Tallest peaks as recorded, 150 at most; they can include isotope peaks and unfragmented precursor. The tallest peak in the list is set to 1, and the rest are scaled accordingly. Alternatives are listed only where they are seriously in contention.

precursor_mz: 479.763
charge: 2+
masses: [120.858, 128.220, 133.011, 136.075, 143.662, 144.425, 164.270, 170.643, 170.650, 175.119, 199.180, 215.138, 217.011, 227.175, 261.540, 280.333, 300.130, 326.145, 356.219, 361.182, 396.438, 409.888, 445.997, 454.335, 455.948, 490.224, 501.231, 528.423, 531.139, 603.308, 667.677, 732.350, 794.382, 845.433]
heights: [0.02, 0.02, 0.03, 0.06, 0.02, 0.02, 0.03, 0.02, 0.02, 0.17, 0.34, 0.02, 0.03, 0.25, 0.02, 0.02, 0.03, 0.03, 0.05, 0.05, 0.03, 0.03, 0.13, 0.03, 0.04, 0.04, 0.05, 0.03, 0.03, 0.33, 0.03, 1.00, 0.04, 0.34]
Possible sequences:
#1 ILELEADR | 0.99
Mods: none
Molecular formula: C41H71N11O15
Cleavages seen: 6 of 7
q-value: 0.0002
Neutral mass: 957.511 Da
Order not shown by the fragments: A6-D7
Identified fragments: 732.35 -> y6; 845.43 -> y7; 199.18 -> a2; 603.31 -> y5; 227.18 -> b2; 175.12 -> y1; 361.18 -> y3; 356.22 -> b3; 490.22 -> y4

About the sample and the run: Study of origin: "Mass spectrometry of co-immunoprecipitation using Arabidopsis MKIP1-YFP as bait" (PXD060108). Species: Arabidopsis thaliana. Experimental condition: strain: Col-0; extract: anti-YFP co-immunoprecipitate. Peptides were generated by digestion with trypsin. Measured on Q Exactive. The peak lists were processed by MaxQuant, which moves fragments of known charge to their 1+ m/z.